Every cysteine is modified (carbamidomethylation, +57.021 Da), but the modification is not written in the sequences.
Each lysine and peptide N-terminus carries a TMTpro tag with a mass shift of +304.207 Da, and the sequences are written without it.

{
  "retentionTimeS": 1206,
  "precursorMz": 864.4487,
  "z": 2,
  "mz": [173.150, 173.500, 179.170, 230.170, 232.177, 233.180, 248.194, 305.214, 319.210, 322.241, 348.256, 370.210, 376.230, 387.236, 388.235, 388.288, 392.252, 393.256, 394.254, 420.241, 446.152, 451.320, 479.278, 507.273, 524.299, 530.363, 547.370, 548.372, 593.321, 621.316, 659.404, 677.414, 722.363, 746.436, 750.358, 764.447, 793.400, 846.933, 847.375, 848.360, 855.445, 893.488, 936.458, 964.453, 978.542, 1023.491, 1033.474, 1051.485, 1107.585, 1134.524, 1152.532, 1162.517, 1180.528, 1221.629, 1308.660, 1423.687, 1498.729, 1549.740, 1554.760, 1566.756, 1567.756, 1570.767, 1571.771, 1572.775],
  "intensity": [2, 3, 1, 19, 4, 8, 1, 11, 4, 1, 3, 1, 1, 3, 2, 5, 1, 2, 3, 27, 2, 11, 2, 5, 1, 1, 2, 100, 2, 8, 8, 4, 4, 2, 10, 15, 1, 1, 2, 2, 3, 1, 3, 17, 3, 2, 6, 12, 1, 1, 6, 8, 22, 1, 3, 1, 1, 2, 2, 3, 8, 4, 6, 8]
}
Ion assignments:
  451.320 y1 +K
  548.372 y2 +P
  677.414 y3 +E
  764.447 y4 +S
  978.542 y6 +DV
  1107.585 y7 +E
  1221.629 y8 +N
  1308.660 y9 +S
  420.241 b1 +D
  507.273 b2 +S
  621.316 b3 +N
  750.358 b4 +E
  964.453 b6 +DV
  1051.485 b7 +S
  1180.528 b8 +E
  530.363 y2-H2O
  659.404 y3-H2O
  746.436 y4-H2O
  847.375 b5-H2O
  848.360 b5-NH3
  1033.474 b7-H2O
  1162.517 b8-H2O
  479.278 a2
  593.321 a3
  722.363 a4
  936.458 a6
  1023.491 a7
  1152.532 a8
  855.445 prec-H2O++
  446.152 SNED internal
  305.214 whole tag
Best candidate: DSNEDVSEPK (0.99)
Mods: only the fixed ones
Molecular formula: C60[13C]14H120N14[15N]4O28
Theoretical neutral mass: 1726.8871 Da
Precursor mass error: -2.4 ppm
Bonds covered: 8 of 9
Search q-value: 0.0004
Order not fixed by the main ion series: D5-V6

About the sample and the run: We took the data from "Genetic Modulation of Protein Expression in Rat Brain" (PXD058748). In terms of species, the sample is from Rattus norvegicus. Sample details: material: whole brain. Protease for the digest: trypsin. Acquisition: HCD on Orbitrap Fusion.